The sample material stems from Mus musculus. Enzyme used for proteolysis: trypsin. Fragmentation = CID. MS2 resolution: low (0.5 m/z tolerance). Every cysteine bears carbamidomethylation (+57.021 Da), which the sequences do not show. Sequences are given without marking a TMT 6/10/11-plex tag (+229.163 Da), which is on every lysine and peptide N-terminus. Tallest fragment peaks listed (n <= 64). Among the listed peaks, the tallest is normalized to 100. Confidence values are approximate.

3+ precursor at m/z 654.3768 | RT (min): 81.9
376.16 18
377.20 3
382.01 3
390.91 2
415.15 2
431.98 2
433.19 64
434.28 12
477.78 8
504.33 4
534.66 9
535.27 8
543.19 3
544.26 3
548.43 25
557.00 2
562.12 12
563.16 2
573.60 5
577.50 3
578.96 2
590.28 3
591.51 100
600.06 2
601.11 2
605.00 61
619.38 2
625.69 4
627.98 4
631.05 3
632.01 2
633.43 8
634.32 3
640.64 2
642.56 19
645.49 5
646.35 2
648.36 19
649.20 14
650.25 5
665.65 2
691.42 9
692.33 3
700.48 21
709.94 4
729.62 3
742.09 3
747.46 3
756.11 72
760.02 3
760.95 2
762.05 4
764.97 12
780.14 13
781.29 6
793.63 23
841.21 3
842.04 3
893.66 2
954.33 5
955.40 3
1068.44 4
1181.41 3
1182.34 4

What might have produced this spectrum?
PGSGTLVINIMSEGK
Match confidence: almost certain, 99%

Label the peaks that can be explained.
y1+ at 376.16; y1+ M+1 at 377.20; y2-H2O+ at 415.15; y2+ at 433.19; y2+ M+1 at 434.28; y7++ at 504.33; b9++ at 534.66; y3+ at 562.12; y3+ M+1 at 563.16; b10++ at 591.51; b12-H2O++ at 691.42; b12++ at 700.48; b13-H2O++ at 756.11; b13++ at 764.97; y5+ at 780.14; y5+ M+1 at 781.29; b14++ at 793.63; b7+ at 841.21; b8+ at 954.33; b8+ M+1 at 955.40; b9+ at 1068.44; b10+ at 1181.41

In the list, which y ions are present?
y1, y2, y3, y5 and y7.